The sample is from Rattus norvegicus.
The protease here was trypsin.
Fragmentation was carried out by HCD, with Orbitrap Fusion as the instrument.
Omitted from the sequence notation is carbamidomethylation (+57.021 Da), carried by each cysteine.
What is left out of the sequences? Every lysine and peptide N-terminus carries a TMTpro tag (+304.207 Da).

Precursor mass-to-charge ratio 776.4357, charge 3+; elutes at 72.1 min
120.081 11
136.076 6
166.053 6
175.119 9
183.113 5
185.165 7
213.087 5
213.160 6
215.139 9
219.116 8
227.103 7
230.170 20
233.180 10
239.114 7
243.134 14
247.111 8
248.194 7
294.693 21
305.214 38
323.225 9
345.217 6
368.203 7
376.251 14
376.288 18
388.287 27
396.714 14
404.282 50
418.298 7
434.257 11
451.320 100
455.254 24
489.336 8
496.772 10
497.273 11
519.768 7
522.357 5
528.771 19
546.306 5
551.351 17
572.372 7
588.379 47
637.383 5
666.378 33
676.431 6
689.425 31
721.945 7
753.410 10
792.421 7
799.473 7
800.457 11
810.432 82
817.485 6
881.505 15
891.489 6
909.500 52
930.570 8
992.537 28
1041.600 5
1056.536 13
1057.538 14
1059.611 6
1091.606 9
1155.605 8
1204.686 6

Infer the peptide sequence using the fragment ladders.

The precursor at m/z 776.4357 with charge 3+ has a neutral mass of 2326.285 Da.

y-ion series, C-terminus onward, starting at 19.018 (water plus a proton):
y1 451.320: +432.302 = K(+304.21)
y2 588.379: +137.059 = H
y3 689.425: +101.046 = T
y4 817.485: +128.060 = Q
y5 930.570: +113.085 = L/I
y6 1059.611: +129.041 = E
How far from the last y ion to MH+? 1267.68 = an open gap

b series, read from the N-terminus, beginning at a proton (1.007):
b1 404.282: +403.275 = V with the terminal +304.21
b2 551.351: +147.069 = F
b3 666.378: +115.027 = D
b4 753.410: +87.032 = S
b5 810.432: +57.022 = G
b6 909.500: +99.068 = V
b7 1056.536: +147.036 = M(+15.99)
b8 1155.605: +99.069 = V

Joining the ladders at b 1155.605 and y 1059.611: 113.08 = L/I

The assignment is VFDSGVM[Oxidation]VIELQTHK, and calculation gives its mass as 2326.285 Da. Note that the steps do not separate L from I.

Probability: 99%
Assignments: 451.320 = y1 | 588.379 = y2 | 294.693 = y2(2+) | 689.425 = y3 | 345.217 = y3(2+) | 817.485 = y4 | 930.570 = y5 | 1059.611 = y6 | 404.282 = b1 | 551.351 = b2 | 666.378 = b3 | 753.410 = b4 | 810.432 = b5 | 909.500 = b6 | 1056.536 = b7 | 1155.605 = b8 | 799.473 = y4-H2O | 800.457 = y4-NH3 | 1041.600 = y6-H2O | 792.421 = b5-H2O | 891.489 = b6-H2O | 992.537 = b7-CH4SO | 1091.606 = b8-CH4SO | 1204.686 = b9-CH4SO | 376.288 = a1 | 881.505 = a6 | 185.165 = VI-CO internal | 213.160 = VI internal | 215.139 = IE-CO internal | 219.116 = VM[Oxidation]-CO internal | 239.114 = TH internal | 243.134 = IE internal | 247.111 = VM[Oxidation] internal | 120.081 = immonium F | 305.214 = cleaved tag | 1057.538 = b7 M+1